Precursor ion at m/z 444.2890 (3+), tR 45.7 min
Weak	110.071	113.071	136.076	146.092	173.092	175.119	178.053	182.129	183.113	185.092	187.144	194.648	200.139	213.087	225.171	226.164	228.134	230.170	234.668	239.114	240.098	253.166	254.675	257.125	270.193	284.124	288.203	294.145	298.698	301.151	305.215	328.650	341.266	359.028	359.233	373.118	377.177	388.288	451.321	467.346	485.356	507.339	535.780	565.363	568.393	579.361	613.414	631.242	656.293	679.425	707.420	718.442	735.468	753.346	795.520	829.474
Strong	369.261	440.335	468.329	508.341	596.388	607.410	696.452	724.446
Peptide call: RLVVQQVGK[TMTpro]
Reliability: 99%
Other possibilities: none in contention
Modified residues: a TMTpro tag on K9
Molecular formula: C53[13C]7H108N16[15N]2O15
Theoretical neutral mass: 1329.8417 Da
Error: +2.6 ppm
Share of listed intensity explained: 76%
Bond coverage: 7 of 8
Measured neutral mass: 1329.845 Da
Residues whose order the peaks leave open: R1-L2
Marked peaks: y2 = 508.341 | b4 = 468.329 | b5 = 596.388 | b6 = 724.446 | b3 = 369.261 | a6 = 696.452 | a4 = 440.335 | y3 = 607.410 | a5 = 568.393 | y1 = 451.321 | a3 = 341.266 | b5++ = 298.698 | cleaved tag = 305.215 | b6-NH3 = 707.420 | y1++ = 226.164 | y4-NH3 = 718.442 | internal VQ = 228.134 | b2 = 270.193 | y4 = 735.468 | internal VQ-CO = 200.139 | b5-NH3 = 579.361 | b4++ = 234.668 | y2++ = 254.675 | internal QQ = 257.125 | b2-NH3 = 253.166

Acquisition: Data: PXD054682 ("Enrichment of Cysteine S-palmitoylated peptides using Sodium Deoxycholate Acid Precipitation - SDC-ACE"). Species listed for the study: Acyrthosiphon pisum and Mus musculus. Conditions of this sample: material: tissue membrane protein fraction (pooled TMT mix of six tissues); tmt channels: kidney, heart, brain, liver, brown adipose tissue, white adipose tissue (2 replicates each), tissue mixture; extract: SDC-ACE enriched de-palmitoylated peptides; method: TMTpro labelling, high pH RP fractionation, Orbitrap Exploris 480, HCD; fraction: high pH fraction 04. The digesting enzyme was trypsin. The method of fragmentation was HCD.